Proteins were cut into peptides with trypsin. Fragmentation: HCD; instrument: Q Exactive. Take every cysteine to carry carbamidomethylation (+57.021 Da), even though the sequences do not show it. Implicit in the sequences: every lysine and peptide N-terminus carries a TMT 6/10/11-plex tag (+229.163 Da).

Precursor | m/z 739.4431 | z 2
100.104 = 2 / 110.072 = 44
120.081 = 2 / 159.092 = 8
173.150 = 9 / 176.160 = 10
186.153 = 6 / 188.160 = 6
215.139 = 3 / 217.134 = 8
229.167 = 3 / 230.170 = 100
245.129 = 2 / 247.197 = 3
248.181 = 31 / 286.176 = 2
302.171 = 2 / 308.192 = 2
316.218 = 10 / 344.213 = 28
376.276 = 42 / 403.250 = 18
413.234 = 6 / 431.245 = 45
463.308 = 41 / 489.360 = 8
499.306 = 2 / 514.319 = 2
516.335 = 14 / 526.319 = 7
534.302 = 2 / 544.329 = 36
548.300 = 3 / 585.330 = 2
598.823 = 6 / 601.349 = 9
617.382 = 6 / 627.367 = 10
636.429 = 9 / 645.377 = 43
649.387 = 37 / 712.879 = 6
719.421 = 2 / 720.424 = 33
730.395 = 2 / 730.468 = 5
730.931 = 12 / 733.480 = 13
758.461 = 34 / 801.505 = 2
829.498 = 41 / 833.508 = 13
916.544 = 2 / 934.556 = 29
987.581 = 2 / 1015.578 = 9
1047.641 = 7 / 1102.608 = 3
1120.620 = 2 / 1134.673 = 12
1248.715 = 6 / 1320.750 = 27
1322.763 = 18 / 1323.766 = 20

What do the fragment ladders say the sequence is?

Precursor at m/z 739.4431 and 2+, hence neutral mass 1476.872 Da.

The y ions, taken from the C-terminus, build up from water plus a proton (19.018):
y1 376.276: +357.258 = K(+229.16)
y2 463.308: +87.032 = S
y3 649.387: +186.079 = W
y4 720.424: +71.037 = A
y5 833.508: +113.084 = L/I
y6 934.556: +101.048 = T
y7 1047.641: +113.085 = L/I
y8 1134.673: +87.032 = S
From the last y ion to the whole peptide (MH+): 343.21 = N with the terminal +229.16

b series, read from the N-terminus, starting from a proton (1.007):
b1 344.213: +343.206 = N with the terminal +229.16
b2 431.245: +87.032 = S
b3 544.329: +113.084 = L/I
b4 645.377: +101.048 = T
b5 758.461: +113.084 = L/I
b6 829.498: +71.037 = A
b7 1015.578: +186.080 = W
b8 1102.608: +87.030 = S
Step from the last b ion to MH+ less water: 357.26 = K(+229.16)

We match the spectrum to NSITLAWSK, calculated mass 1476.871 Da. Telling L from I takes more than these masses.

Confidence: 99%
Annotation: 376.276 y1, 463.308 y2, 649.387 y3, 720.424 y4, 833.508 y5, 934.556 y6, 1047.641 y7, 1134.673 y8, 344.213 b1, 431.245 b2, 544.329 b3, 645.377 b4, 758.461 b5, 829.498 b6, 1015.578 b7, 1102.608 b8, 916.544 y6-18, 413.234 b2-18, 526.319 b3-18, 627.367 b4-18, 316.218 a1, 403.250 a2, 516.335 a3, 617.382 a4, 730.468 a5, 801.505 a6, 987.581 a7, 730.931 prec-17(2+), 215.139 internal IT, 286.176 internal TLA, 302.171 internal SIT, 159.092 Imm-W, 230.170 tag ion